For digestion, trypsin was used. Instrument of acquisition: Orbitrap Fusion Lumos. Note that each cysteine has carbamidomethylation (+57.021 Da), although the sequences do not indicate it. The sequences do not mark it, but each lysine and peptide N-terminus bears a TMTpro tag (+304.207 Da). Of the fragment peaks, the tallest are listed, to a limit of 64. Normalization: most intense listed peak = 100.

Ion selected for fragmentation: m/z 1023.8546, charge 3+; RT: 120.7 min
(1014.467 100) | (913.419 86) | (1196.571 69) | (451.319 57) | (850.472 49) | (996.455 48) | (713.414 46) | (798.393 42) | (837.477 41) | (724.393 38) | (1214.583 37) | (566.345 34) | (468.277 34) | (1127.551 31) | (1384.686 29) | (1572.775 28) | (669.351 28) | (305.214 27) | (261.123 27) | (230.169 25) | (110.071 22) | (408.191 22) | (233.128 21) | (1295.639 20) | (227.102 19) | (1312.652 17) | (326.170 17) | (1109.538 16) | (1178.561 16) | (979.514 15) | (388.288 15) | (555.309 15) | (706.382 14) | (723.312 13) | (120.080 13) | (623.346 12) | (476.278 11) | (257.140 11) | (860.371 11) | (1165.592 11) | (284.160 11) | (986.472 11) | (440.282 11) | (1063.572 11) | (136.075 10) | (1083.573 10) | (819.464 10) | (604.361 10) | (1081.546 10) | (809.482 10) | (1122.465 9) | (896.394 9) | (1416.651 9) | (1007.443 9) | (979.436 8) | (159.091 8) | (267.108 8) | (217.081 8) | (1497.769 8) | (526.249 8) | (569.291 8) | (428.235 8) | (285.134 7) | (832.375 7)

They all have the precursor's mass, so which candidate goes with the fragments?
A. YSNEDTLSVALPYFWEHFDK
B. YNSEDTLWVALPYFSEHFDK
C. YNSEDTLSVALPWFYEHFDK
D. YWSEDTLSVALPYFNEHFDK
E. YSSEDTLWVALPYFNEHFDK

Option A.

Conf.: 0.99
Fragment annotation: imm(H) (110.071), imm(F) (120.080), imm(Y) (136.075), imm(W) (159.091), int DT (217.081), int PY-CO (233.128), int HF-CO (257.140), int PY (261.123), int EH (267.108), int HF (285.134), cleaved tag (305.214), int PYF (408.191), a1 (440.282), y1 (451.319), b1 (468.277), b2 (555.309), y2 (566.345), b3 (669.351), y3 (713.414), int PYFWE (723.312), b4 (798.393), y4 (850.472), int PYFWEH (860.371), b5-NH3 (896.394), b5 (913.419), y5 (979.514), a6 (986.472), b6-H2O (996.455), b6 (1014.467), b7-H2O (1109.538), b7 (1127.551), y6 (1165.592), b8-H2O (1196.571), b8 (1214.583), b9-H2O (1295.639), y7 (1312.652), b10 (1384.686), b11 (1497.769), y9 (1572.775)